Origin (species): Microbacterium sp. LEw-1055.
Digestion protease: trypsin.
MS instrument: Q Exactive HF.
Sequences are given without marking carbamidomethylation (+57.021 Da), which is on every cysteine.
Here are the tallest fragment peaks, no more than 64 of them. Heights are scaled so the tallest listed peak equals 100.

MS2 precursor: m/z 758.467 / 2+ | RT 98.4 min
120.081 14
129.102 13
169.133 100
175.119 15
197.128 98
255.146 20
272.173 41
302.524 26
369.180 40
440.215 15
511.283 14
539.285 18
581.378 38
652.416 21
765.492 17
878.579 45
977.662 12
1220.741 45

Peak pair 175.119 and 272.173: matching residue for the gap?
Difference 97.054, in line with proline (P) (residue mass 97.053).

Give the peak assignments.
{"175.119": "y1 +R", "272.173": "y2 +P", "581.378": "y5 +PVI", "652.416": "y6 +A", "765.492": "y7 +L", "878.579": "y8 +L", "977.662": "y9 +V", "1220.741": "y12 +GDA", "197.128": "b2 +VP", "539.285": "b6", "255.146": "y2-NH3", "169.133": "a2", "369.180": "internal-PVGD", "440.215": "internal-PVGDA"}

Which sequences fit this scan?
VPVGDAVLLAPVIPR (99%)

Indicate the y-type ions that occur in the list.
y1, y2, y5, y6, y7, y8, y9 and y12.

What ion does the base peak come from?
The annotation at m/z 169.133 is a2, which stands for the first 2 residues (VP), charge 1+, minus CO.

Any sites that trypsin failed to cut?
Missed cleavages: none.